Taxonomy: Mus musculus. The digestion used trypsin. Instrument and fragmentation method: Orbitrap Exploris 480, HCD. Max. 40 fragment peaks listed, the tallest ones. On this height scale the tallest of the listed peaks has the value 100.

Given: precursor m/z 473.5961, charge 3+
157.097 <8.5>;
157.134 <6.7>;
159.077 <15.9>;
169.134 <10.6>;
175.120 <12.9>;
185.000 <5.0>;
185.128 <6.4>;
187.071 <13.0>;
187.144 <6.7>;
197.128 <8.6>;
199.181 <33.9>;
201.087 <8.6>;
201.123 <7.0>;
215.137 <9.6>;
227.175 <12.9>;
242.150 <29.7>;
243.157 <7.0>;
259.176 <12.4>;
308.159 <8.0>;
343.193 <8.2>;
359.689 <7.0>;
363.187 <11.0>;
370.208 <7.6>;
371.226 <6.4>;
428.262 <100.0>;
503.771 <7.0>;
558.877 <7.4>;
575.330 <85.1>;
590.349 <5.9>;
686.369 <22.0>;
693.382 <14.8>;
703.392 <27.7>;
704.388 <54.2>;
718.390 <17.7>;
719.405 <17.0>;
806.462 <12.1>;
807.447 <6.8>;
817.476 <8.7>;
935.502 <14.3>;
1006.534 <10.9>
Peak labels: 693.38 -> y6, 806.46 -> y7, 935.50 -> y8, 1006.53 -> y9, 503.77 -> y9(2+), 187.07 -> b2, 159.08 -> a2
Top candidate: DALLAELSTTKEK
Match confidence: fairly high, 90%
Modified residues: none | Chemical formula: C61H107N15O23 | Error: +0.0 ppm | Matched intensity: 13% | Bonds covered: 5 of 12 | Observed mass: 1417.766 Da | Residues the ladder does not order: D1-A2, S8-K13